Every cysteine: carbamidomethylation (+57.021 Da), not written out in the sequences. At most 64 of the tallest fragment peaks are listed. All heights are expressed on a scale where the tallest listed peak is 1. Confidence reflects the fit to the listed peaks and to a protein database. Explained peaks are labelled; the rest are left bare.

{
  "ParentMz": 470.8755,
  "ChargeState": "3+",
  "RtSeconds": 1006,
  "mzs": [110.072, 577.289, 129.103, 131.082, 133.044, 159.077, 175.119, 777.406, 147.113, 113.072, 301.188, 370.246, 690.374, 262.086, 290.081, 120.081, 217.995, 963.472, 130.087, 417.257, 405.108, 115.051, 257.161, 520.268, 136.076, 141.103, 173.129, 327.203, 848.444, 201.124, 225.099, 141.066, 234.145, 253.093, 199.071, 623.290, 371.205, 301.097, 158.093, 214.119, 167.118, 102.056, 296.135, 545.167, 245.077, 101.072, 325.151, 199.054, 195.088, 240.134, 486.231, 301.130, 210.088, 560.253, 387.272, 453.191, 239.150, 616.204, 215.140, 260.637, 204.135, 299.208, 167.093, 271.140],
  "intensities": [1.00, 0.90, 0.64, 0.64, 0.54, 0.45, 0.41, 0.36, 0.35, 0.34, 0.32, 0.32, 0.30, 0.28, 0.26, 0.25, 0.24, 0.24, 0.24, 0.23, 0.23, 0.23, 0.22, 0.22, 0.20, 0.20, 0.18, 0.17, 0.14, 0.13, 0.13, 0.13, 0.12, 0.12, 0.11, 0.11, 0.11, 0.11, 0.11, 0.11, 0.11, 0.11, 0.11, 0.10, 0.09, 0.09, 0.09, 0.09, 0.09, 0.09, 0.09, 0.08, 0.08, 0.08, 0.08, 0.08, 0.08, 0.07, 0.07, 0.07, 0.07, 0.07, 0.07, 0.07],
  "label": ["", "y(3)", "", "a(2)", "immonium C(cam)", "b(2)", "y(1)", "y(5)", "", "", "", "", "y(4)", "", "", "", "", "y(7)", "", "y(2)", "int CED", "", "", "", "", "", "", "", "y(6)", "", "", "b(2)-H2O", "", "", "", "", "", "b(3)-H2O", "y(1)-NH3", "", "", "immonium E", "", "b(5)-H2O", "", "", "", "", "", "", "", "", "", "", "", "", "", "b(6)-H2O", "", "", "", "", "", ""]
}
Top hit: GTCEDASLCK(+114.04)R
Estimated confidence: secure, 99%
Formula: C53H91N19O22S2 | Theoretical neutral mass: 1409.6027 Da | Mass error: +1.4 ppm | Matched intensity: 38% | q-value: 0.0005 | Protein's organism: Homo sapiens

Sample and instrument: In terms of species, the sample is from Homo sapiens. Recorded for this sample: strain: U2OS; material: cells; treatment: MG132 (proteasome inhibitor); dose: 10 µM; time: 4 h; medium: DMEM with 10% fetal bovine serum; extract: diGly (K-ε-GG) antibody enrichment; fraction: pool P2. Protein digestion was performed with trypsin. Measured on Q Exactive (HCD).